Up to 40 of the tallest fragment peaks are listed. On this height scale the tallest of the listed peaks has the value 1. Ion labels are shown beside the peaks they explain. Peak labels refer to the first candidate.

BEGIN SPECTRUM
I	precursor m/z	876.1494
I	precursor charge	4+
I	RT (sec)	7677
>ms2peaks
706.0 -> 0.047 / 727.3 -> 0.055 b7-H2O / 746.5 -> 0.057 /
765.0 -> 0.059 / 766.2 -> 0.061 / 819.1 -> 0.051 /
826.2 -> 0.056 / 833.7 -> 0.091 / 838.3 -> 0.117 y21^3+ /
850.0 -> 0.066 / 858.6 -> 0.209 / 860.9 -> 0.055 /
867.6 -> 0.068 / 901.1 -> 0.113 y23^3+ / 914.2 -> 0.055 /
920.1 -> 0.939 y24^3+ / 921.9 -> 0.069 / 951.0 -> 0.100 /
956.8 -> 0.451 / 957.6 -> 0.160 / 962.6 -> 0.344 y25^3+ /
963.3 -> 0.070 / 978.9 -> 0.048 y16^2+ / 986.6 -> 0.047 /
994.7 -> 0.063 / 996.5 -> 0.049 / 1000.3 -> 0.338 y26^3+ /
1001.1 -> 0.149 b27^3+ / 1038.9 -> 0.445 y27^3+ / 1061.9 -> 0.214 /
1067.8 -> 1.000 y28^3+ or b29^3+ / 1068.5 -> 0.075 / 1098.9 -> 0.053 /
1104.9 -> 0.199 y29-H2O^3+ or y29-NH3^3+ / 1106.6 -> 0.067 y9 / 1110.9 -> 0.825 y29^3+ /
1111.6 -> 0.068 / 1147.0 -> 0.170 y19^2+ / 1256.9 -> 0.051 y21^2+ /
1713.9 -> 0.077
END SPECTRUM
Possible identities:
1. ATESDLQGSTGYGYDDFGR[Label:13C(6)15N(4)]DHLEEIYAQAFK[Label:13C(6)15N(2)] - 85%
2. anything else - 15%
Modified residues: a heavy SILAC label on R19 and a heavy SILAC label on K31
Theoretical neutral mass: 3500.5763 Da
Matched intensity: 67%
Backbone bonds with an ion: 11 of 30
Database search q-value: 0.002
From protein: Uncharacterized protein (NWMN_1215, A0A0H3K8C2)
Protein's organism: Staphylococcus aureus
Precursor neutral mass: 3500.568 Da
Stretches of unproven order: A1-T2, E3-S4, S9-T10, G11-Y12, G13-D15, D16-L22, E23-A27, Q28-K31

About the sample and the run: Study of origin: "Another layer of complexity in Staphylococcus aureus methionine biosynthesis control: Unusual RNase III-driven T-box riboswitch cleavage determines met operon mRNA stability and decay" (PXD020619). In terms of species, the sample is from Staphylococcus aureus subsp. aureus str. Newman. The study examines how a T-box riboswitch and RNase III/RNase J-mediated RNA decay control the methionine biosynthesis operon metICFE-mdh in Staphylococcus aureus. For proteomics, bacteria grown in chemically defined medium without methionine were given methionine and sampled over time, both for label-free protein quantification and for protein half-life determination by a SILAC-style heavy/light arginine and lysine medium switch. Proteolysis: trypsin. The fragmentation method was CID. Low-resolution MS/MS; allow 0.5 m/z on fragment masses.